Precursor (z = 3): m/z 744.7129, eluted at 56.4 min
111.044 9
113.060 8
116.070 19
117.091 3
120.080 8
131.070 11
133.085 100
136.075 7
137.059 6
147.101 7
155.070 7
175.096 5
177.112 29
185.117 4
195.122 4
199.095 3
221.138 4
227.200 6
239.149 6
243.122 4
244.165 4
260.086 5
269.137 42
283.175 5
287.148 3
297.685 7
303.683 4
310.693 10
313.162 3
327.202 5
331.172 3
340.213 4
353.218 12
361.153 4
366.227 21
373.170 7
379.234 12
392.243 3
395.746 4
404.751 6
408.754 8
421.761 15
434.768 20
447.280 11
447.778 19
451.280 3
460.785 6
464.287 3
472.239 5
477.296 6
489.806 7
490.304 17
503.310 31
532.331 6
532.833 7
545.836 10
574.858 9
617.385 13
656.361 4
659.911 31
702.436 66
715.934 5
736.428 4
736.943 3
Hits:
1. SGDLVIAVSDM(+15.99)LQSIQVMNVP (prob. 0.55)
2. SGDLVIAVSDMLQSIQVM(+15.99)NVP (prob. 0.30)
Too few site-determining ions to place the modification firmly.
Peak identities (first sequence):
- y1, 116.070
- b3, 260.086
- b4, 373.170
- b5, 472.239
- b7, 656.361

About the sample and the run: Derived from Arabidopsis thaliana. The study looks for proteins that interact with QQS in Arabidopsis anthers at flower stages 12-15. Anthers from plants overexpressing tagged QQS (35S:QQS-Flag or 35S:QQS-GFP) and from wild type were immunoprecipitated with anti-FLAG or anti-GFP and analysed by MS. Wild type serves as the background control for each tag. Conditions of this sample: material: anthers; time: flower stage 12-15; genotype: wild type; extract: anti-FLAG immunoprecipitation. Digestion of the proteins employed trypsin. Instrument: LTQ (fragmentation by HCD).